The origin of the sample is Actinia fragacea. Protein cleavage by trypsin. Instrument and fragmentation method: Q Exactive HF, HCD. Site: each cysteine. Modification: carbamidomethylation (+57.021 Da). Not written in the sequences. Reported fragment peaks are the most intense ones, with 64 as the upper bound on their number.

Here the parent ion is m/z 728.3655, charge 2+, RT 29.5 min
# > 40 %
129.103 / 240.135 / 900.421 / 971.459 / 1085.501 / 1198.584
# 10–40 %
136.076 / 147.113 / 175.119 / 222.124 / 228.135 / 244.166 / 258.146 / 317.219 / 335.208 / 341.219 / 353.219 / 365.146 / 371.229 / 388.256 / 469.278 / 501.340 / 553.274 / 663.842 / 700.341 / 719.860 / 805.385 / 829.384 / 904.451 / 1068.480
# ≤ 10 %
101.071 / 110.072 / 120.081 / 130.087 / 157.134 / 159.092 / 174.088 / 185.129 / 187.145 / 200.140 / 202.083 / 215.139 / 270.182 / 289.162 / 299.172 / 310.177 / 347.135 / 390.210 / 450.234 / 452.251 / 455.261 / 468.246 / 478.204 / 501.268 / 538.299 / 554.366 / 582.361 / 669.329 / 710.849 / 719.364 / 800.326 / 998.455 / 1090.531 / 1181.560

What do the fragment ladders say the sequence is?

The precursor at m/z 728.3655 with charge 2+ has a neutral mass of 1454.716 Da.

The y-ion series, read from the C-terminus, with a start of 19.018 (water plus a proton):
y1 175.119: +156.101 = R
y2 289.162: +114.043 = N
y3 390.210: +101.048 = T
y4 553.274: +163.064 = Y
y5 700.341: +147.067 = F
y6 829.384: +129.043 = E
y7 900.421: +71.037 = A
y8 971.459: +71.038 = A
y9 1085.501: +114.042 = N
y10 1198.584: +113.083 = L/I
From the final y ion to the whole peptide (MH+): 257.14 = perhaps E + K, or R + T (order unknown)

b ions: N-terminus first, starting mass one proton (1.007):
b2 258.146: +257.139 = perhaps E + K, or R + T (order unknown)
b3 371.229: +113.083 = L/I

The steps fix {257.139}LNAAEFYTNR, where a mass stands for residues that they leave open. L = Leu or Ile.

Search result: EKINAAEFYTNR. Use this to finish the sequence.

- EK: calculated 257.138, observed 257.139
Calculated mass 1454.715 Da; observed 1454.716 Da.

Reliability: very strong, 99%
Marked peaks: immonium F (120.081); immonium Y (136.076); y1 (175.119); int IN-CO (200.140); int IN (228.135); b2-H2O (240.135); b2 (258.146); y2 (289.162); int INA (299.172); b3-H2O (353.219); b3 (371.229); y3 (390.210); b4-NH3 (468.246); b5-H2O (538.299); y4 (553.274); y11++ (663.842); y5 (700.341); precursor-H2O++ (719.364); y6 (829.384); y7 (900.421); y8 (971.459); y9-NH3 (1068.480); y9 (1085.501); y10-NH3 (1181.560); y10 (1198.584)